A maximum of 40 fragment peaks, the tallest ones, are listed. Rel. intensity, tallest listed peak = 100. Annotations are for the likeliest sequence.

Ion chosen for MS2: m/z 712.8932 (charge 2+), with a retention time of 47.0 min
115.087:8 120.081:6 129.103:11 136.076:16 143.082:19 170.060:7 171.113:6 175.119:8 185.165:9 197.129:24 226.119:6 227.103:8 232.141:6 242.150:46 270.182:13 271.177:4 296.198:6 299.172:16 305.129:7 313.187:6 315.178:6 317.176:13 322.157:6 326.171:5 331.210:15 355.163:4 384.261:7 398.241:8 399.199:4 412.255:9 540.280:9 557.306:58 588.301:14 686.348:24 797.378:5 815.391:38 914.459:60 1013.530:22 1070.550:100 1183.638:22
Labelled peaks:
115.09 a2
143.08 b2
171.11 internal AV
175.12 y1
227.10 internal EP
232.14 y2
242.15 b3
270.18 internal VIG
326.17 internal PEV
331.21 y3
384.26 a5
412.26 b5
540.28 y5-NH3
557.31 y5
686.35 y6
797.38 y7-H2O
815.39 y7
914.46 y8
1013.53 y9
1070.55 y10
1183.64 y11
Top hit: AAVIGVVEEPEVGR
Certainty: firm
Close rivals: none
Mods: none | Molecular formula: C62H105N17O21 | Error: +3.3 ppm | Explained intensity: 74% | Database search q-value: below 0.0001 | Protein match: Polyribonucleotide nucleotidyltransferase (pnp, A0A0B7H0R7) | Residues: 608-621 | Observed mass: 1423.772 Da

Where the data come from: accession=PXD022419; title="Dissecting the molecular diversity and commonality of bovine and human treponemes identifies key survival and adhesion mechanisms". Sample details: material: cell pellet. Peptides were generated by digestion with trypsin. Acquired on Q Exactive.